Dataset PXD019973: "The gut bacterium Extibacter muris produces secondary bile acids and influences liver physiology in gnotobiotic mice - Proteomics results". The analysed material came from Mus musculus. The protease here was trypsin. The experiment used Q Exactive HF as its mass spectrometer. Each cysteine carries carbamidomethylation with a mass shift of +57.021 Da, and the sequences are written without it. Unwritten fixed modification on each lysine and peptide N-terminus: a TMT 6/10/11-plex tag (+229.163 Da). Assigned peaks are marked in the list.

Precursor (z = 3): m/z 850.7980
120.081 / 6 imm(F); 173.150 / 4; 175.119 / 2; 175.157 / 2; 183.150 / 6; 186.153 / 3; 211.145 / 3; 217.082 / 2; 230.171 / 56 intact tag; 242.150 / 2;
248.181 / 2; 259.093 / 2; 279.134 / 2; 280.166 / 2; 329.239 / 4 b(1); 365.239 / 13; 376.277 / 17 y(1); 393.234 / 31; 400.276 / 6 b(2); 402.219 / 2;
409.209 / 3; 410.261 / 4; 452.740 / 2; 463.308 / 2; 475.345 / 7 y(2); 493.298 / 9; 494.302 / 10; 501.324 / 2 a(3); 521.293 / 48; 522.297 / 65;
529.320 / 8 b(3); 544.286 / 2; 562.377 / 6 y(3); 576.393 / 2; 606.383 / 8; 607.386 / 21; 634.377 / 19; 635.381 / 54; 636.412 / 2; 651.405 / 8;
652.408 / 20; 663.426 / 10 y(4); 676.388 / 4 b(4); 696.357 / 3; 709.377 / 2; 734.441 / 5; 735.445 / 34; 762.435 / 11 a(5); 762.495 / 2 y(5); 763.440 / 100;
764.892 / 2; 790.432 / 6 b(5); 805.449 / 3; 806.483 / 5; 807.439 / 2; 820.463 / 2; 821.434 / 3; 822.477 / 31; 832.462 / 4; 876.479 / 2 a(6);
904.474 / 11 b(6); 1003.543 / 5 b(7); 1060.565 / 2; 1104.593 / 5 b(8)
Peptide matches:
- VAEFNNVTPLSEEEVTSVK (0.90)
Molecular formula: C107[13C]8H186N24[15N]2O38
Cleavages seen: 13 of 18
Organism: Mus musculus
Order taken from the database: P9-E14